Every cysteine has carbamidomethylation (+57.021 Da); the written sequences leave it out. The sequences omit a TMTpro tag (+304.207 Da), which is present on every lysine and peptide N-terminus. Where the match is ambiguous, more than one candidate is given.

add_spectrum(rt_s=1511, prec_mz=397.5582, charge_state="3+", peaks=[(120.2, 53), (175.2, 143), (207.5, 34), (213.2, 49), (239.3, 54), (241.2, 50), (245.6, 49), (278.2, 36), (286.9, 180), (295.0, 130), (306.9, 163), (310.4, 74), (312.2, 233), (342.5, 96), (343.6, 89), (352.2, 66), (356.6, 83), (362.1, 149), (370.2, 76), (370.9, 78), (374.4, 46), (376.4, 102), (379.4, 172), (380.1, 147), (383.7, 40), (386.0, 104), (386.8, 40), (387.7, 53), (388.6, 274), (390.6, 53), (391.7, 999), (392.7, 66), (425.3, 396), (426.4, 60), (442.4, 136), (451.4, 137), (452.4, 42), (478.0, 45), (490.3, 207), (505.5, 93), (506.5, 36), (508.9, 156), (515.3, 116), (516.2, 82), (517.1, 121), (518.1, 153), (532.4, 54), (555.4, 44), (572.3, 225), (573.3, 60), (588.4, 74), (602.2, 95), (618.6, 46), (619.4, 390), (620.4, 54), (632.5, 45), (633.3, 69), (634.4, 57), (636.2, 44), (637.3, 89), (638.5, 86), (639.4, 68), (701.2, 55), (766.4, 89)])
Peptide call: GQEFLHR
Confidence: 0.99
Alternative assignments: none
Modified residues: only the fixed ones | Calculated monoisotopic mass: 1189.6528 Da | Intensity explained: 44% | Bond coverage: 5 of 6 | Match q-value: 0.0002 | Species: Homo sapiens | Measured neutral mass: 1189.653 Da | Stretches of unproven order: G1-Q2
Assigned peaks: [(120.2, "imm. F"), (175.2, "y1"), (286.9, "y4²⁺"), (312.2, "y2"), (391.7, "p-H2O³⁺"), (425.3, "y3"), (426.4, "y3 M+1"), (490.3, "b2"), (508.9, "b6²⁺"), (555.4, "y4-NH3"), (572.3, "y4"), (573.3, "y4 M+1"), (619.4, "b3"), (620.4, "b3 M+1"), (766.4, "b4")]

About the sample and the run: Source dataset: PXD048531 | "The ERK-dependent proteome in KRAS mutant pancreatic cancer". The sample is from Homo sapiens. The study maps ERK-dependent protein and phosphosite changes in KRAS mutant pancreatic cancer cell lines treated with the selective ERK1/2 inhibitor SCH772984 or DMSO for 1 and 24 h. Each cell line forms one TMTpro 16-plex set (quadruplicates per condition and time), fractionated by high-pH reversed phase and analysed for global proteome and Fe-NTA/TiO2-enriched phosphoproteome. Sample conditions: material: cultured cells; health: pancreatic ductal adenocarcinoma (KRAS mutant); extract: total peptides (global proteome); multiplexed conditions: SCH772984 1 uM vs vehicle (DMSO), 1 h and 24 h; fraction: 16. Protein cleavage by trypsin. Instrument and fragmentation method: Orbitrap Fusion Lumos, CID. Fragments were measured at unit resolution, so match them within 0.5 m/z.